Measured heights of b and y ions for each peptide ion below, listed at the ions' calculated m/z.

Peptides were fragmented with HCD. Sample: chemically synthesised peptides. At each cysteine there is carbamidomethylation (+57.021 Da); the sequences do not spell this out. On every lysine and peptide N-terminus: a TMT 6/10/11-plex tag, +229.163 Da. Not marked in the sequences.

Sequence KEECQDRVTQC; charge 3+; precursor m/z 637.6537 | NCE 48
179.048(730) y1
294.218(150) b1^2
307.107(70) y2
358.739(360) b2^2
408.155(60) y3
423.260(420) b3^2
503.276(390) b4^2
567.305(260) b5^2
587.428(80) b1
624.818(1000) b6^2
663.324(470) y5
716.471(60) b2
778.351(60) y6
845.513(80) b3
906.410(80) y7
1066.440(80) y8
1195.483(80) y9
1248.630(70) b6
1324.526(60) y10

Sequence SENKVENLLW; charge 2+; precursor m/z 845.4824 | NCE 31
205.097(30) y1
317.202(30) b1
318.181(30) y2
446.245(50) b2
508.811(80) b5^2
560.288(20) b3
573.332(180) b6^2
630.353(660) b7^2
686.895(1000) b8^2
687.385(770) y9^2
743.438(860) b9^2
917.546(30) b4
1016.614(20) b5
1145.657(30) b6
1244.720(20) y8
1259.700(40) b7
1372.784(30) b8
1373.763(30) y9

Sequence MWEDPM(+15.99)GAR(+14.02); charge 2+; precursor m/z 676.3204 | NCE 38
189.135(330) y1
260.172(30) y2
317.193(90) y3
361.211(440) b1
547.290(130) b2
561.281(330) y5
676.333(320) b3
791.360(1000) b4
888.412(20) b5
991.430(10) y8

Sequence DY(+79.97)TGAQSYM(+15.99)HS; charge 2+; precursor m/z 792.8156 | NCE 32
243.109(1000) y2
345.197(100) b1
390.144(210) y3
553.208(100) y4
640.240(60) y5
689.274(80) b3
740.294(220) b10^2
746.296(110) b4
817.333(310) b5
945.392(440) b6
1032.424(110) b7
1195.487(140) b8
1342.522(300) b9

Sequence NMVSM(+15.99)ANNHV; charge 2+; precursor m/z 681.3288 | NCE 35
255.145(1000) y2
344.213(410) b1
369.188(270) y3
475.254(460) b2
483.231(130) y4
554.268(120) y5
574.322(820) b3
622.789(190) b9^2
661.354(500) b4
808.389(150) b5
879.427(160) b6
993.469(210) b7
1107.512(370) b8

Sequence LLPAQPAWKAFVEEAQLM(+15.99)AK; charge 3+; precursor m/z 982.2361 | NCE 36
343.254(785) b1
376.276(215) y1
447.313(194) y2
456.338(1000) b2
553.391(21) b3
594.348(75) y3
624.428(129) b4
707.432(65) y4
732.461(237) b9^2
752.487(333) b5
767.979(194) b10^2
835.491(43) y5
841.513(247) b11^2
891.048(161) b12^2
906.528(54) y6
920.026(21) y12^2
920.577(75) b7
955.569(204) b13^2
1013.066(43) y13^2
1020.090(151) b14^2
1035.571(54) y7
1055.609(140) b15^2
1097.111(161) y15^2
1106.656(54) b8
1119.638(183) b16^2
1161.140(21) y16^2
1164.613(108) y8
1176.180(86) b17^2
1196.659(21) y17^2
1245.185(204) y18^2
1249.698(21) b18^2
1263.682(43) y9
1285.216(11) b19^2
1301.727(54) y19^2
1410.750(43) y10
1463.914(11) b9
1481.787(43) y11

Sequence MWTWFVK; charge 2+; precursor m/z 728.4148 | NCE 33
361.211(1000) b1
376.276(900) y1
475.344(460) y2
547.290(490) b2
622.413(530) y3
648.338(470) b3
808.492(390) y4
834.417(260) b4
909.540(370) y5
981.485(220) b5
1080.554(160) b6
1095.619(300) y6